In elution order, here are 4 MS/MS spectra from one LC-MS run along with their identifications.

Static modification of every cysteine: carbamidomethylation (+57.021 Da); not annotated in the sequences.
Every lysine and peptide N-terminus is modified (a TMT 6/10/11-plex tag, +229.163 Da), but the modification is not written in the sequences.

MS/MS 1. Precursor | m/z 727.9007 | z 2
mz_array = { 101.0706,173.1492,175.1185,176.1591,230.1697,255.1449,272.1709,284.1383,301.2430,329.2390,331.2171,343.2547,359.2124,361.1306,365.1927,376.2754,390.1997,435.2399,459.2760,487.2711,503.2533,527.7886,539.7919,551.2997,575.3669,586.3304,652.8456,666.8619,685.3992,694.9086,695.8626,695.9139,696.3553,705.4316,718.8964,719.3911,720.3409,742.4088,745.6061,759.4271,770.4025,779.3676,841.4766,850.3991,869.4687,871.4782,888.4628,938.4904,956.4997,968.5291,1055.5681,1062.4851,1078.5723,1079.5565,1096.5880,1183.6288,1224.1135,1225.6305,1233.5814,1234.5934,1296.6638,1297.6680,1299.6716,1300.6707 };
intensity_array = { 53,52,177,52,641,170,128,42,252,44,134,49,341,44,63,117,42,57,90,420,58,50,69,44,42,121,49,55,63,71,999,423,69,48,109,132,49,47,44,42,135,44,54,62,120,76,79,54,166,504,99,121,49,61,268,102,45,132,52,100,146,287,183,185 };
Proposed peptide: EQPWVSVQPR
Estimated confidence: very strong
Also possible: none in contention
Ions assigned: Imm-Q = 101.0706 | y1 = 175.1185 | intact tag = 230.1697 | y2-NH3 = 255.1449 | y2 = 272.1709 | internal-PW = 284.1383 | a1 = 331.2171 | b1 = 359.2124 | a2 = 459.2760 | b2 = 487.2711 | y9-H2O(2+) = 539.7919 | y5 = 586.3304 | y6 = 685.3992 | p-H2O(2+) = 718.8964 | p-NH3(2+) = 719.3911 | a4 = 742.4088 | b4 = 770.4025 | a5 = 841.4766 | b5 = 869.4687 | y7 = 871.4782 | b6-H2O = 938.4904 | b6 = 956.4997 | y8 = 968.5291 | b7 = 1055.5681 | y9-H2O = 1078.5723 | y9-NH3 = 1079.5565 | y9 = 1096.5880 | b8 = 1183.6288

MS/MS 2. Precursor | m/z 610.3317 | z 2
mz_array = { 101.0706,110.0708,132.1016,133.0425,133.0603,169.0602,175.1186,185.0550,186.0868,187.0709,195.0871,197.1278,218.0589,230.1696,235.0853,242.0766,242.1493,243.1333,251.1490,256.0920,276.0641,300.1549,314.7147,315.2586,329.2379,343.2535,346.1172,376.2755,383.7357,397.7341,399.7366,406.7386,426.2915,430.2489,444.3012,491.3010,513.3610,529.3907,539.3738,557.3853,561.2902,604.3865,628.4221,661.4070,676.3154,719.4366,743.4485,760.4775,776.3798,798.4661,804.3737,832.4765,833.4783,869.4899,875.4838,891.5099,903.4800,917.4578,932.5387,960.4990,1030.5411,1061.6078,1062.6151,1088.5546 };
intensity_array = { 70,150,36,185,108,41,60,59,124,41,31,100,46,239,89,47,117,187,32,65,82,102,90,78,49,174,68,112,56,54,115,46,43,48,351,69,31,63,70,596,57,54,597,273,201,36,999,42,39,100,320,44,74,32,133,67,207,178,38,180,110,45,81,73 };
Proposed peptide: ITIADCGQI
Estimated confidence: very strong
Also possible: none in contention
Ions assigned: Imm-Q = 101.0706 | y1 = 132.1016 | Imm-C(cam) = 133.0425 | internal-GQ = 186.0868 | internal-AD = 187.0709 | internal-CG = 218.0589 | intact tag = 230.1696 | y2-H2O = 242.1493 | y2-NH3 = 243.1333 | internal-DC = 276.0641 | y3-NH3 = 300.1549 | a1 = 315.2586 | b1 = 343.2535 | internal-CGQ = 346.1172 | b2-H2O = 426.2915 | b2 = 444.3012 | a3 = 529.3907 | b3-H2O = 539.3738 | b3 = 557.3853 | b4 = 628.4221 | b5 = 743.4485 | a6 = 875.4838 | b6 = 903.4800 | b7 = 960.4990 | b8 = 1088.5546

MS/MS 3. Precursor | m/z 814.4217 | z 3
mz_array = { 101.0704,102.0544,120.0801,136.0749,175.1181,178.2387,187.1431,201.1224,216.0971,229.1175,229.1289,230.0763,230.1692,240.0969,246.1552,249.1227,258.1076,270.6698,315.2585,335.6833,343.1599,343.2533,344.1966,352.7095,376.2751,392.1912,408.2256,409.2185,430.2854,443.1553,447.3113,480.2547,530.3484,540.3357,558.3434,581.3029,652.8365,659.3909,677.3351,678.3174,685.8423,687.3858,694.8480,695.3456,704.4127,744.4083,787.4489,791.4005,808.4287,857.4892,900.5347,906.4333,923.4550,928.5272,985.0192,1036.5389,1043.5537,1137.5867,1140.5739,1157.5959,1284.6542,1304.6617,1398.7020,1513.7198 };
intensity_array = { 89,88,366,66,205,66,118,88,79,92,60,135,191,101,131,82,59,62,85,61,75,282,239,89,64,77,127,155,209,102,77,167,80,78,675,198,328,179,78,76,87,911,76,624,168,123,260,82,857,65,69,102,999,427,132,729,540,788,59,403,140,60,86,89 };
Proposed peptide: LSQEQIDNFTLDINTAYAR
Estimated confidence: very strong
Also possible: none in contention
Ions assigned: Imm-Q = 101.0704 | Imm-E = 102.0544 | Imm-F = 120.0801 | Imm-Y = 136.0749 | y1 = 175.1181 | internal-ID-CO = 201.1224 | internal-SQ = 216.0971 | internal-ID = 229.1175 | y2-NH3 = 229.1289 | internal-DN = 230.0763 | intact tag = 230.1692 | internal-QE-H2O = 240.0969 | y2 = 246.1552 | internal-FT = 249.1227 | internal-QE = 258.1076 | a1 = 315.2585 | internal-IDN = 343.1599 | b1 = 343.2533 | y3-NH3 = 392.1912 | y3 = 409.2185 | b2 = 430.2854 | y4 = 480.2547 | a3 = 530.3484 | b3-H2O = 540.3357 | b3 = 558.3434 | y5 = 581.3029 | a4 = 659.3909 | y6-H2O = 677.3351 | y6-NH3 = 678.3174 | b4 = 687.3858 | y6 = 695.3456 | y7-NH3 = 791.4005 | y7 = 808.4287 | a6 = 900.5347 | y8-NH3 = 906.4333 | y8 = 923.4550 | b6 = 928.5272 | y9 = 1036.5389 | b7 = 1043.5537 | y10 = 1137.5867 | b8-NH3 = 1140.5739 | b8 = 1157.5959 | y11 = 1284.6542 | b9 = 1304.6617 | y12 = 1398.7020 | y13 = 1513.7198

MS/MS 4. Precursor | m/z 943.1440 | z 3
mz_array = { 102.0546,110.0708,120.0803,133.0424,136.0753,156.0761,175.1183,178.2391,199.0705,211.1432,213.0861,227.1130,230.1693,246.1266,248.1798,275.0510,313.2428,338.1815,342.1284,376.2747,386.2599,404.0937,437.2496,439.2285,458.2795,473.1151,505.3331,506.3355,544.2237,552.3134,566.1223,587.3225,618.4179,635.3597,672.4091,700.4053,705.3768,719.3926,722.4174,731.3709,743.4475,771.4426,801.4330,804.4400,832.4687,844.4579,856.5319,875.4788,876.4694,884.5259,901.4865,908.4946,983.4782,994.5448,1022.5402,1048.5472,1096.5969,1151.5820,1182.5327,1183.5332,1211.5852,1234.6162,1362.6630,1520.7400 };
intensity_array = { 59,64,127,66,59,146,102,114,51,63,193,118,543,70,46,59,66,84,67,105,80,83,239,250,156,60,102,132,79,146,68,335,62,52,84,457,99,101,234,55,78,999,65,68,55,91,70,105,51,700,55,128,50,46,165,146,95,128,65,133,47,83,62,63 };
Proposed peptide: LDEIAIPDFGTGAM(ox)ENWGLITYR
Estimated confidence: very strong
Also possible: none in contention
Ions assigned: Imm-E = 102.0546 | Imm-F = 120.0803 | Imm-Y = 136.0753 | y1 = 175.1183 | internal-IP = 211.1432 | internal-PD = 213.0861 | intact tag = 230.1693 | y2 = 338.1815 | y3 = 439.2285 | b2 = 458.2795 | y4 = 552.3134 | b3 = 587.3225 | a4 = 672.4091 | b4 = 700.4053 | y6 = 722.4174 | a5 = 743.4475 | b5 = 771.4426 | a6 = 856.5319 | b6 = 884.5259 | y7 = 908.4946 | y8 = 1022.5402 | b8 = 1096.5969 | y9 = 1151.5820 | y10-CH4SO = 1234.6162 | y14-CH4SO = 1520.7400

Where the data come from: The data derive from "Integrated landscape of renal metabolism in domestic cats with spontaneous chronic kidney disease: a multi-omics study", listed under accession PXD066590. The biological material was derived from Felis catus. Sample conditions: material: kidney cortex. Digested with trypsin. Data acquired on Orbitrap Fusion Lumos.